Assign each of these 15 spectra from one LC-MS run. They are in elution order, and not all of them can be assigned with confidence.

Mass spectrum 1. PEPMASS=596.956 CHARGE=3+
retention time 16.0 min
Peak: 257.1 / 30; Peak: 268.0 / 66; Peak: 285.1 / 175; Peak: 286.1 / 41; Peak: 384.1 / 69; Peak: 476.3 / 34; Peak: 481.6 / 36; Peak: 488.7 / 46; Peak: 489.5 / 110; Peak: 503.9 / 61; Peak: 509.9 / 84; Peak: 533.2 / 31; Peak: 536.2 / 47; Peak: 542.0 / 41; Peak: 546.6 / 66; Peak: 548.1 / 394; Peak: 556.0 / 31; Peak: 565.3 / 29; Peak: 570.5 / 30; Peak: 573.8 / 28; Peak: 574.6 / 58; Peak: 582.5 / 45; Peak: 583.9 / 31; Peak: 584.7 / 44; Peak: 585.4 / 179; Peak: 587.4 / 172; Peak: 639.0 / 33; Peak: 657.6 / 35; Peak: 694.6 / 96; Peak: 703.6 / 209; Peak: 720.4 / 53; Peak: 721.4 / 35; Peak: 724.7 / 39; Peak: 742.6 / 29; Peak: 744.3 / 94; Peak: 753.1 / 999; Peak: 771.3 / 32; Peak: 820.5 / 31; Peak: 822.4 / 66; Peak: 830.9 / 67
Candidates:
#1 FHVEEEGK[Carbamidomethyl]GKDASGNK 15%
#2 FHVEEEGKGK[Carbamidomethyl]DASGNK 15%
#3 FHVEEEGKGKD[Carbamidomethyl]ASGNK 5%
Assignments (top candidate):
y14 2+ 753.1
y15 3+ 548.1
y13 2+ 703.6
b2 285.1
y13-H2O 2+ 694.6
y14-H2O 2+ or y14-NH3 2+ 744.3
y10 2+ 509.9
b3 384.1
y5 476.3
y12 2+ 639.0
b6 771.3

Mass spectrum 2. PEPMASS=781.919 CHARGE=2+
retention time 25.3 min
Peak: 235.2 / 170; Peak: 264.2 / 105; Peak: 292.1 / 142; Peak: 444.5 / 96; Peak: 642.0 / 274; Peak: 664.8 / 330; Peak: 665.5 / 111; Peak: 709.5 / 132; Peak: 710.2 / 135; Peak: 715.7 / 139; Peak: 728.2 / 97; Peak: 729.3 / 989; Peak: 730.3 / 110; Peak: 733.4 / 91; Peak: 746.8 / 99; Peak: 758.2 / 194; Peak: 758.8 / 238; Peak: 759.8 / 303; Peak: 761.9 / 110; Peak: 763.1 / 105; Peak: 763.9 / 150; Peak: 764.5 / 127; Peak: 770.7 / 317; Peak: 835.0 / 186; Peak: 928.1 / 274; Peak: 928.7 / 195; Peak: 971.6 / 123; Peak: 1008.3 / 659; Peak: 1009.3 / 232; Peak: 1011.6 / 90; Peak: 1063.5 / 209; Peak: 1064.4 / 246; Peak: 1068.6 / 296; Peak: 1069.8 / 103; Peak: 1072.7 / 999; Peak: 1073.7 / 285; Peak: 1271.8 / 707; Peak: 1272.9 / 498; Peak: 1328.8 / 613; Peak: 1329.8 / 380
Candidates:
#1 PHPYPALTPEQK[Carbamidomethyl]K 20%
#2 PHPYPALTPE[Carbamidomethyl]QKK 10%
Assignments (top candidate):
y11 1328.8
y11 iso1 1329.8
y11 2+ 664.8
y9 1068.6
b2 235.2
y8 971.6
y9 iso1 1069.8
y12 2+ 733.4

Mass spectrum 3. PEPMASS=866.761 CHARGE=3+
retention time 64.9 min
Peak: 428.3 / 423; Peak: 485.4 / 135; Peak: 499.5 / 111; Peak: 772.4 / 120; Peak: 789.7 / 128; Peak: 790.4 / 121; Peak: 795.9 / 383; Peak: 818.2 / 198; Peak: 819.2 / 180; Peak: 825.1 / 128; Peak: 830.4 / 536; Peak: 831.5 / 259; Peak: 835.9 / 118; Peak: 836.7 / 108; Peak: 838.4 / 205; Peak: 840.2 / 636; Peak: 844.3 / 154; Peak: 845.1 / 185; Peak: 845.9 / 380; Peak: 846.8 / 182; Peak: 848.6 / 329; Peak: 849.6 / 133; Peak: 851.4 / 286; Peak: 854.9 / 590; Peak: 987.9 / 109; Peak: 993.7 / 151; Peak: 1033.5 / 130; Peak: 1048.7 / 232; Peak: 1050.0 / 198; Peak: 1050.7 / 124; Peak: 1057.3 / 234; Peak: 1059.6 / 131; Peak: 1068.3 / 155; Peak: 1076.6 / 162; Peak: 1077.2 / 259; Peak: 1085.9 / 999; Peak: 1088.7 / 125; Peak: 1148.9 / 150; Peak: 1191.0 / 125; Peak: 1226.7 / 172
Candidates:
#1 YDNSLK[Carboxymethyl]IVSNASC[Carbamidomethyl]TTNC[Carbamidomethyl]LAPLAK 30%
Assignments:
b19 2+ 1085.9
y4 428.3
b19-H2O 2+ 1077.2
y16-H2O 2+ 845.1
b22 2+ 1226.7
b21 2+ 1191.0
y10 1088.7
b18 2+ 1050.7
y7 772.4
y5 499.5

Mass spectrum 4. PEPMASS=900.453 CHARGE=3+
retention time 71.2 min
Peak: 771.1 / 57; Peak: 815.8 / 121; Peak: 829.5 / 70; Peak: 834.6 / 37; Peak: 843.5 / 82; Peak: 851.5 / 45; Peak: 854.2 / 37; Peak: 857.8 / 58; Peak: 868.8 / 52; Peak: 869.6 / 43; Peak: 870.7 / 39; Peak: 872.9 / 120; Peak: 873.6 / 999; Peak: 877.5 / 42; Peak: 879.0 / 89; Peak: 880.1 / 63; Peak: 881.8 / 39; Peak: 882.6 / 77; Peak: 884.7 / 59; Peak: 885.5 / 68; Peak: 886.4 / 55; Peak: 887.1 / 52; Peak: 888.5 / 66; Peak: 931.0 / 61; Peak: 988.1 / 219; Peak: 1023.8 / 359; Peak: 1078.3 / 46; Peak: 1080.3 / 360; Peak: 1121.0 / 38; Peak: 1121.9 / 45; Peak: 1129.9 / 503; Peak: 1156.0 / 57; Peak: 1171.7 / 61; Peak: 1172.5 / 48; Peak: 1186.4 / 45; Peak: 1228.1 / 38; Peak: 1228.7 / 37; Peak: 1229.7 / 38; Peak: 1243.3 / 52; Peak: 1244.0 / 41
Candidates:
#1 DVGGIVLANAC[Carbamidomethyl]GPC[Carbamidomethyl]IGQWDRK[Carbamidomethyl]DIK 20%
#2 DVGGIVLANAC[Carbamidomethyl]GPC[Carbamidomethyl]IGQWDRKD[Carbamidomethyl]IK 5%
#3 DVGGIVLANAC[Carbamidomethyl]GPC[Carbamidomethyl]IGQWD[Carbamidomethyl]RKDIK 5%
Assignments (top candidate):
y19 2+ 1129.9
y18 2+ 1080.3
y17 2+ 1023.8
y16 2+ 988.1
y13 2+ 815.8
y15 2+ 931.0
y22 2+ 1243.3

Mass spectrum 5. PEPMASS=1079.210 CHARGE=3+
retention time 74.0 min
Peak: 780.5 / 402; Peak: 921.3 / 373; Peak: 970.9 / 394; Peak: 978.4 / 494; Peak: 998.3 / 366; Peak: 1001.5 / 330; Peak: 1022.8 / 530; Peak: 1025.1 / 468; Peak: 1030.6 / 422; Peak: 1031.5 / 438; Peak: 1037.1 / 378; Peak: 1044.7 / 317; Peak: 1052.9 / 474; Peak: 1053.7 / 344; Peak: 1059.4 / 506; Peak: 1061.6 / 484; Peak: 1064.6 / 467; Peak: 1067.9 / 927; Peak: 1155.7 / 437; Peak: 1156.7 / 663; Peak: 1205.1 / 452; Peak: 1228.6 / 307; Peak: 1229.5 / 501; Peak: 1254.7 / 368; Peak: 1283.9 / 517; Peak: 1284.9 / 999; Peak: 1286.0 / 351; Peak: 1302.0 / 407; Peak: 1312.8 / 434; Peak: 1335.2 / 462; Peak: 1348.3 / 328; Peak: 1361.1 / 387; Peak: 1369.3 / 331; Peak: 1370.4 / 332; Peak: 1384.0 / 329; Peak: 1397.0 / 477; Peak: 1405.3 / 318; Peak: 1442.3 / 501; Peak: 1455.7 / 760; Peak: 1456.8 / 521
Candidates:
#1 [Carbamidomethyl]-LGVTADDVKNVIIWGNHSSTQYPDVNHAK 30%
Assignments:
y26 2+ 1455.7
y21 2+ 1205.1
y7 780.5
y16 2+ 921.3
y24 2+ 1369.3
b25 2+ 1384.0
b22 2+ 1228.6

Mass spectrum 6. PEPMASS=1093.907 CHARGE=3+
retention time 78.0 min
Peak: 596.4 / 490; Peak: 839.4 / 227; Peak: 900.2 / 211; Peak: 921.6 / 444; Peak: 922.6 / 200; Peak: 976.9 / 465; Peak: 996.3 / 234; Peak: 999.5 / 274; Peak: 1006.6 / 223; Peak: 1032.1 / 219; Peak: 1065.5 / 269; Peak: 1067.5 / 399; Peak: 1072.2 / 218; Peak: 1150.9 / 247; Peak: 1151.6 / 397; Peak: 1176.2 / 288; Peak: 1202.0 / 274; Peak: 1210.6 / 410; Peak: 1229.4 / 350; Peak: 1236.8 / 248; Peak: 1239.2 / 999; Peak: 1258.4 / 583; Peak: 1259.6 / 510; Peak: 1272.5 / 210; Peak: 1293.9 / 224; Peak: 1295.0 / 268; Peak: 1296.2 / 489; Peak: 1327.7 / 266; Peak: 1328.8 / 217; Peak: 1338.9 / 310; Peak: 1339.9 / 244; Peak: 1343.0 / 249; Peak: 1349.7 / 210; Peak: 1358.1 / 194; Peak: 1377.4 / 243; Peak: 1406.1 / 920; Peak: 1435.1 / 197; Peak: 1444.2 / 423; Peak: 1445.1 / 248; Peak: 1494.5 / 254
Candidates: no confident match

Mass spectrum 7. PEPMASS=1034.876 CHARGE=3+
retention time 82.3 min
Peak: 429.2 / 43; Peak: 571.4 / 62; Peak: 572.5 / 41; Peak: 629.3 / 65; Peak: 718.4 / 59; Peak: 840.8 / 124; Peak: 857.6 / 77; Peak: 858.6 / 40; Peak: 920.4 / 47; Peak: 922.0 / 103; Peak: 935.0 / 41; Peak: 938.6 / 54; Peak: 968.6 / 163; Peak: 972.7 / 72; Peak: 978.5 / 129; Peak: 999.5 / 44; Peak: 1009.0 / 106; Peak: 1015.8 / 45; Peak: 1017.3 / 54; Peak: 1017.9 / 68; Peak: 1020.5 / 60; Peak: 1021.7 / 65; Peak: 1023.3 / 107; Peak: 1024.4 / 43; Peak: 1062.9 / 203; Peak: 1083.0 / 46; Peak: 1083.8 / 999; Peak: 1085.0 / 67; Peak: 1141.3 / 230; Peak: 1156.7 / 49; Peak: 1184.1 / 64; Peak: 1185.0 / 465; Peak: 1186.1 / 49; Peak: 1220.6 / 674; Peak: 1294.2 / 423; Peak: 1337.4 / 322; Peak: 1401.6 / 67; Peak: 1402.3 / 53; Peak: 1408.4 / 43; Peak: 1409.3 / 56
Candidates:
#1 EATESFASDPILYRPVAVALDTK[Carbamidomethyl]GPEIR 30%
#2 EATESFASDPILYRPVAVALDTKGPE[Carbamidomethyl]IR 10%
Assignments (top candidate):
y26 3+ 968.6
y17 2+ 978.5
y16 2+ 922.0
y7 857.6
y8 972.7
y25 2+ 1401.6
y21 2+ 1184.1
y5 571.4
b7-H2O 718.4
b9 938.6
y10 1156.7
b9-H2O 920.4
b26 2+ 1408.4
y7 iso1 858.6

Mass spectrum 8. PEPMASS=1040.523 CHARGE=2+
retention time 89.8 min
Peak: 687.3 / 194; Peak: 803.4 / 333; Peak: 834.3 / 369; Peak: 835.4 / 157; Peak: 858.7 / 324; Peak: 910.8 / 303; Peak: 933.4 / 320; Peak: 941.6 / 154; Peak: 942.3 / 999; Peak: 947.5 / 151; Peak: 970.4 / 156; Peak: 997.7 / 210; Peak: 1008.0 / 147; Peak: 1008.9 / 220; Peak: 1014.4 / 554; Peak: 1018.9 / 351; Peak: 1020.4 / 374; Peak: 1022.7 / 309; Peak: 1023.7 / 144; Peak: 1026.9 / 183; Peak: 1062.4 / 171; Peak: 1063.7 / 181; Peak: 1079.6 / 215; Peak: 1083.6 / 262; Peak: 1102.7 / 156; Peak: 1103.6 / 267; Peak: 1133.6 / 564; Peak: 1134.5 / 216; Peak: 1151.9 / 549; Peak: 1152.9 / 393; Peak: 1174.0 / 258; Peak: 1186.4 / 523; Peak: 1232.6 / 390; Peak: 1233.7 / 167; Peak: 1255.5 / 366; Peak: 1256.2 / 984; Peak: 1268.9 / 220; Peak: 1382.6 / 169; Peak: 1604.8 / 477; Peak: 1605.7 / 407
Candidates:
#1 FLSQPFQVAEVFTGH[Carbamidomethyl]MGK 25%
#2 FLSQPFQVAEVFTGHM[Carbamidomethyl]GK 15%
Assignments (top candidate):
y10 1133.6
y14 1604.8
y14 iso1 1605.7
y11 1232.6
y7 834.3
y14 2+ 803.4
y8 933.4
y16 2+ 910.8
y10 iso1 1134.5
y6 687.3
y11 iso1 1233.7
y7 iso1 835.4
b8 947.5

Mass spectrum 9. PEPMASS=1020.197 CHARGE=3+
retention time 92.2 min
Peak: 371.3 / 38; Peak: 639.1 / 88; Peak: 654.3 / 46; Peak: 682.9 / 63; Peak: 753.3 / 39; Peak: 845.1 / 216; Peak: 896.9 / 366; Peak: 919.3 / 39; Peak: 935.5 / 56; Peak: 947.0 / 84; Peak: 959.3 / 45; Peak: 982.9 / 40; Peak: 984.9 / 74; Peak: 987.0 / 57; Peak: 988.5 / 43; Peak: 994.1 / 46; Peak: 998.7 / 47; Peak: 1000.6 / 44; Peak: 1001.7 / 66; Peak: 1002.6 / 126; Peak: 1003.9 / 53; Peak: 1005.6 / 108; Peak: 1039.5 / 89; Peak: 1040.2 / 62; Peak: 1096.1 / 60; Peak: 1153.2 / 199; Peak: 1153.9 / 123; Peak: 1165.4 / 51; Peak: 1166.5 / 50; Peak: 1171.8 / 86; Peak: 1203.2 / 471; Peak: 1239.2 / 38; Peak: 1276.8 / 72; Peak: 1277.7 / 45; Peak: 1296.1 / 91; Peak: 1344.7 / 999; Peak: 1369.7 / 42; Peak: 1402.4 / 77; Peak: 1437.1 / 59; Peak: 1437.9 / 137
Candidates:
#1 LAADPSVVN[Deamidated]LGQGFPDISPPSYVKEELSK 65%
#2 LAADPSVVNLGQ[Deamidated]GFPDISPPSYVKEELSK 10%
Assignments (top candidate):
y25 2+ 1344.7
y22 2+ 1203.2
y25 3+ 896.9
y15 2+ 845.1
y27 2+ 1437.9
y24 2+ 1296.1
y19 2+ 1039.5
y11 2+ 639.1
y17 2+ 947.0
y26 2+ 1402.4
y11 1276.8
y20 2+ 1096.1
b7 654.3
y11 iso1 1277.7
b8 753.3
b4 371.3

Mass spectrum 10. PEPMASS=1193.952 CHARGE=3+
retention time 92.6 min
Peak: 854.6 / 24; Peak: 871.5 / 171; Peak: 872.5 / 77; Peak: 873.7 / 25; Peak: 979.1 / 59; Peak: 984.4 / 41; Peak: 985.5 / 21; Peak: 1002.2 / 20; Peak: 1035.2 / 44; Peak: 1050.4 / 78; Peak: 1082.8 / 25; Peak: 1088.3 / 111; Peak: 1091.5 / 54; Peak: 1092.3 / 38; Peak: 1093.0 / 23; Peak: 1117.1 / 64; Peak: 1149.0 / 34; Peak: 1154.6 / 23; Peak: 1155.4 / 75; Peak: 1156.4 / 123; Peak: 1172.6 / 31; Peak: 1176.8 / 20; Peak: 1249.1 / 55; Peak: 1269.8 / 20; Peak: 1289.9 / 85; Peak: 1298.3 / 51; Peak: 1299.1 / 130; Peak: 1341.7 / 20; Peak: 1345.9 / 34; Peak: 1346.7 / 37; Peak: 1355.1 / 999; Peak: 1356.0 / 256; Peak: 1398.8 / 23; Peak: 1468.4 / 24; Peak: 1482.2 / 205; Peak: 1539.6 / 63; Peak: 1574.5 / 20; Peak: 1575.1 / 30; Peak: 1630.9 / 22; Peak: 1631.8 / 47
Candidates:
#1 WNTEDKVSHVSTGGGASLELLEGKVLPGVDALSNV as its M+1 isotope 65%
#2 WNTEDKVSHVSTGGGASLELLEGKVLPGVDALSN[Deamidated]V 10%
Assignments (top candidate):
b26 2+ 1355.1
y9 871.5
b22 2+ 1156.4
y9 iso1 872.5
b21 2+ 1091.5
b25 2+ 1298.3
b20 2+ 1035.2
y10 984.4
y10 iso1 985.5

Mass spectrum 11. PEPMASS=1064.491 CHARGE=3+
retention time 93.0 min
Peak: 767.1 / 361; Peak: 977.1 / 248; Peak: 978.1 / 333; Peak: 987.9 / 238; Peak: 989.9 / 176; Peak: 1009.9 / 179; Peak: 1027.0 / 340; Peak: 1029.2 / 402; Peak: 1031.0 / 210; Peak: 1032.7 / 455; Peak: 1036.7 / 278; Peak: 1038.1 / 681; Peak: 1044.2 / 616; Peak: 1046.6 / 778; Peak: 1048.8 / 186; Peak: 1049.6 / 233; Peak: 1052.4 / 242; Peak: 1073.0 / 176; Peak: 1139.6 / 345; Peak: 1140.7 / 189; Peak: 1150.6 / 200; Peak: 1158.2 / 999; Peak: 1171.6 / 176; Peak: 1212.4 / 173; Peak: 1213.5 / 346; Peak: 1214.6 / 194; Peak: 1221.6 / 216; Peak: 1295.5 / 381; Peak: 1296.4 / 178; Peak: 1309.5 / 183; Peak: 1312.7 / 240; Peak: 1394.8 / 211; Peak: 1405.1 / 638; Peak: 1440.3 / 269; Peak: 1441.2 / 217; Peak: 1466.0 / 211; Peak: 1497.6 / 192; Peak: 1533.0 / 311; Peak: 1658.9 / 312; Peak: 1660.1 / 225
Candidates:
#1 TPLAGQQ[Deamidated]FTSRDDDPYC[Carbamidomethyl]VAC[Carbamidomethyl]FGELFAPK 25%
#2 TPLAGQ[Deamidated]QFTSRDDDPYC[Carbamidomethyl]VAC[Carbamidomethyl]FGELFAPK 5%
#3 TPLAGQQFTSRDDDPYC[Carbamidomethyl]VAC[Carbamidomethyl]FGELFAPK as its M+1 isotope 5%
Assignments (top candidate):
y24 2+ 1405.1
b10 1032.7
y10 1139.6
b18 2+ 1027.0
y14 1658.9
y22 2+ 1312.7
y11-NH3 1221.6
b26-H2O 2+ 1466.0
y27 3+ 1031.0
y26 2+ 1497.6
y10 iso1 1140.7
b23 2+ 1309.5
b11-NH3 1171.6

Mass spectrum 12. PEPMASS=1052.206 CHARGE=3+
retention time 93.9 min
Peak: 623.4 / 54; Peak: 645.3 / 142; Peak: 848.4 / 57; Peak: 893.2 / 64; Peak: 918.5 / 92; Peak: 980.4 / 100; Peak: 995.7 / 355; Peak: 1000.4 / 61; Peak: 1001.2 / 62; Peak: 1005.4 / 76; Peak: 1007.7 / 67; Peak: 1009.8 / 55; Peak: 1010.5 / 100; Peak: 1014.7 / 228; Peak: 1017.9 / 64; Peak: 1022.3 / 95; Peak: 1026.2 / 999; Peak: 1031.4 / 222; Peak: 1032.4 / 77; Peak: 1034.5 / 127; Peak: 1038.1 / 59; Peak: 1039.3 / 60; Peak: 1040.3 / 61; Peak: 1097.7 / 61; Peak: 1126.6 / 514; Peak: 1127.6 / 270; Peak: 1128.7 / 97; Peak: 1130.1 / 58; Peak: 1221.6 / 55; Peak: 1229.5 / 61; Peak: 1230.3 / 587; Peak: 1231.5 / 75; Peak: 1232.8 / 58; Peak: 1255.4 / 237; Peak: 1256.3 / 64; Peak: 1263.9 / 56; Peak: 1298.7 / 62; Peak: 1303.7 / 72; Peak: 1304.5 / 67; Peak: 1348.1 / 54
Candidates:
#1 TNFDAFPDKVAIQLN[Deamidated]DTHPSLAIPELMR 45%
#2 TNFDAFPDKVAIQ[Deamidated]LNDTHPSLAIPELMR 35%
#3 TNFDAFPDKVAIQLNDTHPSLAIPELMR as its M+1 isotope 10%
Assignments (top candidate):
y22 2+ 1230.3
y10 1126.6
y10 iso1 1127.6
b23 2+ 1255.4
b18 2+ 1014.7
y5 645.3
y18 2+ 1010.5
y16 2+ 918.5
y23 2+ 1303.7
y11 1263.9

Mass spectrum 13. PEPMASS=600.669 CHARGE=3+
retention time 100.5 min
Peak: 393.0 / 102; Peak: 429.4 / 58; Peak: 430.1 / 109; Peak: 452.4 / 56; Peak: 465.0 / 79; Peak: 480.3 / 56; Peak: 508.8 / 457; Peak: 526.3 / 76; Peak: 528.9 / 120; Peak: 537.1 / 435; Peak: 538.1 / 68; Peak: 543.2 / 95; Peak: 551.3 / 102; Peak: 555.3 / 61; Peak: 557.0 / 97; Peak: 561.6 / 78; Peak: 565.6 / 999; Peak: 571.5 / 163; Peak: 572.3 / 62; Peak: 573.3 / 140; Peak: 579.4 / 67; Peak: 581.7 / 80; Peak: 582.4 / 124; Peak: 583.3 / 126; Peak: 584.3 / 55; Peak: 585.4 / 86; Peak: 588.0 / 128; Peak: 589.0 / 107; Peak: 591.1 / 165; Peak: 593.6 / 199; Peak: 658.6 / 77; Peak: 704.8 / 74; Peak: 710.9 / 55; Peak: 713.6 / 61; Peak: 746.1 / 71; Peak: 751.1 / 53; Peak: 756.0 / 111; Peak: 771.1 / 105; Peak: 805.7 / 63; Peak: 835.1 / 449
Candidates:
#1 [Carbamidomethyl]-GLKEGIPALDNFLDKL 55%
#2 GLK[Carbamidomethyl]EGIPALDNFLDKL 10%
Assignments (top candidate):
b15 2+ 835.1
y10 2+ 573.3
b11 2+ 583.3
b14 2+ 771.1
y12 2+ 658.6
b10 2+ 526.3
b13 2+ 713.6

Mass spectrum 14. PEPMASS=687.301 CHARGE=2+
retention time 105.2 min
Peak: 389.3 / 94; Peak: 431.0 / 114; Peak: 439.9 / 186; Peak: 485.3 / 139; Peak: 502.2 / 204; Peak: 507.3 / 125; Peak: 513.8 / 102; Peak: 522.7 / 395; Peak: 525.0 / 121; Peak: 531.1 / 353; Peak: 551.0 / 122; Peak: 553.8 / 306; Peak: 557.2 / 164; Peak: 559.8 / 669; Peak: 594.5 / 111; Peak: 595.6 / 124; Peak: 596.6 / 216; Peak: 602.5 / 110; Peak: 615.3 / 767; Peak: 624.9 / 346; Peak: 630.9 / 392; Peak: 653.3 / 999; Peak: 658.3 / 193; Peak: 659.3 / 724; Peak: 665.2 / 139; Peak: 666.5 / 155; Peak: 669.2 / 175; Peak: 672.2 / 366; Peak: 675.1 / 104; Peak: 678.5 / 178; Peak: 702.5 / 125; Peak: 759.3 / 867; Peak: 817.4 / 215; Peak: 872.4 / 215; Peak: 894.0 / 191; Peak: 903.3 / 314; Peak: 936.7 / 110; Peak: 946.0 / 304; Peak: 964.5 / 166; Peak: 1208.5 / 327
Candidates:
#1 IC[Carbamidomethyl]DLLSDFDEF 99%
Assignments:
y6 759.3
b5 615.3
y5 672.2
b10 1208.5
y7 872.4
b7 817.4
b4 502.2
precursor-H2O 2+ 678.5
b8 964.5
y4 557.2
b6 702.5
b3 389.3

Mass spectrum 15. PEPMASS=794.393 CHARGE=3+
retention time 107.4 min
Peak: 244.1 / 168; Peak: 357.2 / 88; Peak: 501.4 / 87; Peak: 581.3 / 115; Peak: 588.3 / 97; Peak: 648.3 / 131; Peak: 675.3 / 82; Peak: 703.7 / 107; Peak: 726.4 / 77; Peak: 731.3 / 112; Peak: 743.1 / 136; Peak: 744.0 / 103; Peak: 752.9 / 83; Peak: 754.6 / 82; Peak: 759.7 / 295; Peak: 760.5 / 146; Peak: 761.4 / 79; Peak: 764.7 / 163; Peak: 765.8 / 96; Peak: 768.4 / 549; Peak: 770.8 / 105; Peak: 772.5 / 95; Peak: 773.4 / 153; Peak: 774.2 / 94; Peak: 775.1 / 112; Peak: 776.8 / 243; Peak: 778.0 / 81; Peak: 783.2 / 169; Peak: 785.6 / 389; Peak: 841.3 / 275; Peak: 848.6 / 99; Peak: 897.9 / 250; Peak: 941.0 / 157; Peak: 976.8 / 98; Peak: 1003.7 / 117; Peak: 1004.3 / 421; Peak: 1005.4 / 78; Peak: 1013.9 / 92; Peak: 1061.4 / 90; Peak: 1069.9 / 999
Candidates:
#1 [Carbamyl]-VAMQDATAQMAMLQFISSGLPK 30%
Assignments:
b20 2+ 1069.9
b19-H2O 2+ 1004.3
b15 2+ 841.3
y17 2+ or b16 2+ 897.9
y2 244.1
b17 2+ 941.0
b11 2+ 581.3
b13 2+ or y13-NH3 2+ 703.7
y8 848.6
y9 976.8
b5 or y6 588.3
y3 357.2
y5 501.4

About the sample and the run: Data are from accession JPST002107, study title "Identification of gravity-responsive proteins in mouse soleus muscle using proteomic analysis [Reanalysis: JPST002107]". In terms of species, the sample is from Mus musculus. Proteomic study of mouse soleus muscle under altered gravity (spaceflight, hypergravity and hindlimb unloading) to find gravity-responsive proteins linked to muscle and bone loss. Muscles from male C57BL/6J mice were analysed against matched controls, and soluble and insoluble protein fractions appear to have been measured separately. Digestion protease: trypsin. Acquired on LTQ Orbitrap Elite with CID. Low-resolution MS/MS; allow 0.5 m/z on fragment masses.